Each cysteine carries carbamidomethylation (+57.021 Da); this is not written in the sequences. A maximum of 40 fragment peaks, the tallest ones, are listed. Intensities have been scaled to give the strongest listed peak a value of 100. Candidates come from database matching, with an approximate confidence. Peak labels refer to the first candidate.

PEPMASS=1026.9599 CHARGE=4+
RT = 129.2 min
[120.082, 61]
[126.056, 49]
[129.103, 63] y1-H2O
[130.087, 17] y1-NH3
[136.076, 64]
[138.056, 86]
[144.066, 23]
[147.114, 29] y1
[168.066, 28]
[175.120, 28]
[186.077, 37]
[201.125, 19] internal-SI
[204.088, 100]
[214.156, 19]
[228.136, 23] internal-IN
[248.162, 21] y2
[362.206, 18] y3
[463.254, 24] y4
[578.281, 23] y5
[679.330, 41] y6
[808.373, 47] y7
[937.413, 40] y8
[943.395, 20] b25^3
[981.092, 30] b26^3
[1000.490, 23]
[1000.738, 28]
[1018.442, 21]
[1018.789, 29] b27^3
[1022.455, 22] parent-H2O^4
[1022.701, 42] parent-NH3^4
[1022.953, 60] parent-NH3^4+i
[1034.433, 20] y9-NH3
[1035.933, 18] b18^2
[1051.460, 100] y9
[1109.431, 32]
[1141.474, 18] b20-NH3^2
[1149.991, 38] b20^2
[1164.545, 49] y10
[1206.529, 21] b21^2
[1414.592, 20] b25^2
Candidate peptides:
- EKNDEDHKENTDADDSINLDIGDDELLNEETDTNTK | 90%
Mods: none; Theoretical neutral mass: 4103.7687 Da; Backbone bonds with an ion: 14 of 35

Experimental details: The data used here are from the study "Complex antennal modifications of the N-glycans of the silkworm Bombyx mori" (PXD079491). Derived from Bombyx mori. Experimental condition: extract: HILIC glycopeptide enrichment, trypsin in-solution digest. Digestion enzyme: trypsin. Instrument = Q Exactive HF; fragmentation = HCD.